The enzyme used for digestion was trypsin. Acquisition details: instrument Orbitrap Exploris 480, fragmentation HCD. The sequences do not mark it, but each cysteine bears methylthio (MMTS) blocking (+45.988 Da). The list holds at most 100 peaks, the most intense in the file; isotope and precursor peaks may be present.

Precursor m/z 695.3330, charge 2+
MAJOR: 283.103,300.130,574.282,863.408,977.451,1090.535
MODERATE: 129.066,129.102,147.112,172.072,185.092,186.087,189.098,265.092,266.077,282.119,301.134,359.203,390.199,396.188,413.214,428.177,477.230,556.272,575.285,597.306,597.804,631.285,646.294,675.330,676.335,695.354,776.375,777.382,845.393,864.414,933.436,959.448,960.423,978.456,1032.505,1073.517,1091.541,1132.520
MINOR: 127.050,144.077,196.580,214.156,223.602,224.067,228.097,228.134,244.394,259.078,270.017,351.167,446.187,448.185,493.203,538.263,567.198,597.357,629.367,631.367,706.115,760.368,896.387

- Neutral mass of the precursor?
  M = (m/z − 1.00728) × 2 = 1388.651 Da.

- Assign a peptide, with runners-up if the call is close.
  1. NGQLNSTTPSGGEK (almost certain, 99%)

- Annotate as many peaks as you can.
  147.112 y1, 390.199 y4, 477.230 y5, 574.282 y6, 675.330 y7, 776.375 y8, 863.408 y9, 977.451 y10, 1090.535 y11, 172.072 b2, 300.130 b3, 413.214 b4, 129.102 y1-H2O, 556.272 y6-H2O, 845.393 y9-H2O, 959.448 y10-H2O, 960.423 y10-NH3, 1073.517 y11-NH3, 282.119 b3-H2O, 283.103 b3-NH3, 396.188 b4-NH3, 144.077 a2, 185.092 internal-PS, 186.087 internal-GQ, 228.134 internal-LN, 428.177 internal-PSGGE, 301.134 b3 13C, 575.285 y6 13C, 676.335 y7 13C, 777.382 y8 13C, 864.414 y9 13C, 978.456 y10 13C, 1091.541 y11 13C